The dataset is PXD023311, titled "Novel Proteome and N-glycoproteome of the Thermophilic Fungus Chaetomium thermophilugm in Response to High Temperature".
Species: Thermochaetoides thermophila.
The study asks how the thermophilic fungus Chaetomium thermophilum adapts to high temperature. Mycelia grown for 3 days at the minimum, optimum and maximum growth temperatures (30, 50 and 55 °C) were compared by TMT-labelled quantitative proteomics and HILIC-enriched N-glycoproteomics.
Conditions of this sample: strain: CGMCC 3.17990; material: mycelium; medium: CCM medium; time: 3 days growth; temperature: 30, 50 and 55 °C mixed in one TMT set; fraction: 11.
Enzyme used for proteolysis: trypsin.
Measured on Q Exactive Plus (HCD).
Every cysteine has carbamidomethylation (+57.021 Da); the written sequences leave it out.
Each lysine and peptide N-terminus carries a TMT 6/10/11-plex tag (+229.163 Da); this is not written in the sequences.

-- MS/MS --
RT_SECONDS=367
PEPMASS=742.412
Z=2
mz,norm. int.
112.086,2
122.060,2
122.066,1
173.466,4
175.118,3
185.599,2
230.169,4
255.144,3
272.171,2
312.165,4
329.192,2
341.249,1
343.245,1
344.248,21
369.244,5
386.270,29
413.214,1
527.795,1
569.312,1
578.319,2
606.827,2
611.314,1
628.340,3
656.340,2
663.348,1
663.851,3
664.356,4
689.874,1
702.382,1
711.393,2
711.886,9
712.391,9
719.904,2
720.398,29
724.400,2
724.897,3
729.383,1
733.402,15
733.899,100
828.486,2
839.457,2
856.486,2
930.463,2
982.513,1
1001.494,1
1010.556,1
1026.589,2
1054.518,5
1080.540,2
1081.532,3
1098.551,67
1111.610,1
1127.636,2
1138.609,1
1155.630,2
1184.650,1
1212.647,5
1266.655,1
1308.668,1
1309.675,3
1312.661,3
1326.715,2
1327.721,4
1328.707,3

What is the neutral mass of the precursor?
1482.809 Da, found by subtracting 1.00728 from the m/z and multiplying the difference by 2.

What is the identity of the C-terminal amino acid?
Arginine, i.e. R.

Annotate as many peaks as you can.
175.118 = y1+, 272.171 = y2+, 329.192 = y3+, 628.340 = y6+, 729.383 = y7+, 930.463 = y10+, 1001.494 = y11+, 1098.551 = y12+, 386.270 = b1+, 856.486 = b7+, 527.795 = b9++, 1155.630 = b10+, 578.319 = b10++, 1212.647 = b11+, 606.827 = b11++, 255.144 = y2-NH3+, 312.165 = y3-NH3+, 413.214 = y4-NH3+, 611.314 = y6-NH3+, 1080.540 = y12-H2O+, 1081.532 = y12-NH3+, 839.457 = b7-NH3+, 1138.609 = b10-NH3+, 569.312 = b10-H2O++, 828.486 = a7+, 1127.636 = a10+, 1184.650 = a11+, 733.402 = parent-H2O++, 733.899 = parent-NH3++, 112.086 = R-NH3 immonium, 230.169 = whole tag

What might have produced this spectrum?
RPAGGSTPTTGPR
P(correct): 0.99

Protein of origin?
Putative microtubule binding protein (CTHT_0022150, G0S410, Chaetomium thermophilum), residues 140 to 152.

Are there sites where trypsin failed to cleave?
None.

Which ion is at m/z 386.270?
At m/z 386.270: b1+, corresponding to the first residue (R), charge 1+.

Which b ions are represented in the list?
b1, b7, b9, b10 and b11.